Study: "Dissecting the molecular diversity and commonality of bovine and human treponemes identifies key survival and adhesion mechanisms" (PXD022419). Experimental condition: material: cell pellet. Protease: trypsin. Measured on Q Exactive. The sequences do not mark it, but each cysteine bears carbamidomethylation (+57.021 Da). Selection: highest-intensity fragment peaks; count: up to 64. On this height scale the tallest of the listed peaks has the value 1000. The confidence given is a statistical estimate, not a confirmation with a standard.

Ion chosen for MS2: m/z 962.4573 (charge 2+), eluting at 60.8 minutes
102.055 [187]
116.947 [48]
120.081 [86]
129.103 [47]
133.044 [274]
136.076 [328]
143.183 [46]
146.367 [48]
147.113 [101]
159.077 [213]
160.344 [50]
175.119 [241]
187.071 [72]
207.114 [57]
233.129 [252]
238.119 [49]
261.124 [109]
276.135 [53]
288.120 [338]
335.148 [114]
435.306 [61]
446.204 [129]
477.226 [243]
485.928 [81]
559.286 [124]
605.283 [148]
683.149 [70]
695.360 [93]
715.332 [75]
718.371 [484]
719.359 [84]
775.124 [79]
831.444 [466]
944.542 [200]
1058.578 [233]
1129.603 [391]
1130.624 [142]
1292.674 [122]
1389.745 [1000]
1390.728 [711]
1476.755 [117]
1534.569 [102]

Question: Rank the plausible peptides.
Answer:
  TGECSPYANIILQAACR 99%

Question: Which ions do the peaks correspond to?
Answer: 102.055 imm(E); 133.044 imm(C(cam)); 136.076 imm(Y); 159.077 b2; 175.119 y1; 187.071 internal-GE; 233.129 internal-PY-CO; 261.124 internal-PY; 288.120 b3; 335.148 y2; 446.204 internal-PYAN; 477.226 y4; 559.286 internal-PYANI; 605.283 y5; 695.360 y12^2+; 718.371 y6; 831.444 y7; 944.542 y8; 1058.578 y9; 1129.603 y10; 1292.674 y11; 1389.745 y12; 1476.755 y13

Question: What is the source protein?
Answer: D-ribose pyranase (rbsD, A0AAE6IWC7, Treponema phagedenis), residues 113 to 129.

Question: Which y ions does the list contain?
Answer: y1, y2, y4, y5, y6, y7, y8, y9, y10, y11, y12 and y13.

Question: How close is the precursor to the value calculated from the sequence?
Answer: Against the calculated m/z of 962.4562, the error is +1.1 ppm.